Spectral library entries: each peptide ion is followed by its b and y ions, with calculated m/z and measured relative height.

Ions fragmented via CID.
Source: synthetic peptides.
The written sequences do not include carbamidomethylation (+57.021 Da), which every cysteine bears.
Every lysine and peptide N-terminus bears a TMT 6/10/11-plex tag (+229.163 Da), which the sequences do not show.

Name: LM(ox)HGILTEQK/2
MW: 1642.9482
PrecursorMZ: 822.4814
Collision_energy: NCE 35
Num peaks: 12
343.254 33 b1
376.276 67 y1
504.334 100 y2
627.349 33 b3
633.377 33 y3
734.425 67 y4
797.454 33 b5
847.509 67 y5
910.538 33 b6
1017.614 100 y7
1140.628 67 b8
1154.673 100 y8

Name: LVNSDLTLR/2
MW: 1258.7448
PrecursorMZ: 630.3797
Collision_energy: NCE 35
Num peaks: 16
288.203 1 y2
343.254 13 b1
389.251 1 y3
442.323 9 b2
459.256 1 y8^2
502.335 91 y4
556.366 5 b3
617.362 2 y5
643.398 3 b4
704.394 3 y6
758.425 100 b5
818.437 13 y7
871.509 10 b6
917.505 25 y8
972.556 16 b7
1085.640 8 b8

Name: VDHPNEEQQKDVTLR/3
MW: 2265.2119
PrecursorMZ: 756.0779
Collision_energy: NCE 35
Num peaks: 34
288.203 1 y2
329.239 7 b1
389.251 2 y3
444.266 77 b2
461.235 3 b6^2
480.806 2 y6^2
488.319 40 y4
544.835 3 y7^2
581.324 22 b3
589.786 2 b8^2
603.346 2 y5
608.864 14 y8^2
653.815 2 b9^2
673.385 14 y9^2
678.377 1 b4
737.907 30 y10^2
792.420 1 b5
794.928 7 y11^2
832.444 4 b10^2
843.455 53 y12^2
889.957 64 b11^2
911.984 100 y13^2
921.463 6 b6
939.492 10 b12^2
960.604 5 y6
969.498 18 y14^2
990.015 5 b13^2
1046.557 20 b14^2
1050.505 8 b7
1088.662 1 y7
1178.564 2 b8
1216.721 2 y8
1345.764 2 y9
1588.849 2 y11